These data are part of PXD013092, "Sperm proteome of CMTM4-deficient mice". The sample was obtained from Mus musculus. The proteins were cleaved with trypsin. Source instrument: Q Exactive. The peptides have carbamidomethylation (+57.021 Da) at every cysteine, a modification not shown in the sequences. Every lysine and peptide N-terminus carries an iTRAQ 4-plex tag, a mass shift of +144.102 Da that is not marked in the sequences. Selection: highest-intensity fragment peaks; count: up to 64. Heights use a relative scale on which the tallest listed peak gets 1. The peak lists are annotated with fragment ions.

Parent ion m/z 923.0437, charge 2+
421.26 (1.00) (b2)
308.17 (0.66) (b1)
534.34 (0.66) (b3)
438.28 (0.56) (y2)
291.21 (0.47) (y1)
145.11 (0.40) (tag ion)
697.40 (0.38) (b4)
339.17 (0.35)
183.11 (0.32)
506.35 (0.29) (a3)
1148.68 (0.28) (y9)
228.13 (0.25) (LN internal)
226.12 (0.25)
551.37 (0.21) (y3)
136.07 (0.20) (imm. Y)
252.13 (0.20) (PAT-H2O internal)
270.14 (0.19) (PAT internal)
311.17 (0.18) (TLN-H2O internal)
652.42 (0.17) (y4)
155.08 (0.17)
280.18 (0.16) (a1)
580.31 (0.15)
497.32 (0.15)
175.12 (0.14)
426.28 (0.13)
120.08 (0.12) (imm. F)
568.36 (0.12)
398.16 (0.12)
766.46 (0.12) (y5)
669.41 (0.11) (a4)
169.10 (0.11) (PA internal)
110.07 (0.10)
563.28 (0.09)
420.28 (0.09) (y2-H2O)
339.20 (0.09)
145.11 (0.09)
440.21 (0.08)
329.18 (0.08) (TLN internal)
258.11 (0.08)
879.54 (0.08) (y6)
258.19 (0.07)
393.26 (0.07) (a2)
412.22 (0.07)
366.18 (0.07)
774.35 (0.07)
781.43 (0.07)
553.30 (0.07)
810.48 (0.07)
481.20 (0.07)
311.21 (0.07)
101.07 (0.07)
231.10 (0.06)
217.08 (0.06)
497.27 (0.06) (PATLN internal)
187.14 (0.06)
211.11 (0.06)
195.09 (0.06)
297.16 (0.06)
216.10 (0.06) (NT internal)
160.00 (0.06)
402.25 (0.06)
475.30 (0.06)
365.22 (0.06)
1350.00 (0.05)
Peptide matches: {"YLLYPATLNTLFK": 0.99}
Theoretical neutral mass: 1844.0691 Da
Intensity explained: 66%
Bonds covered: 10 of 12
Protein's organism: Mus musculus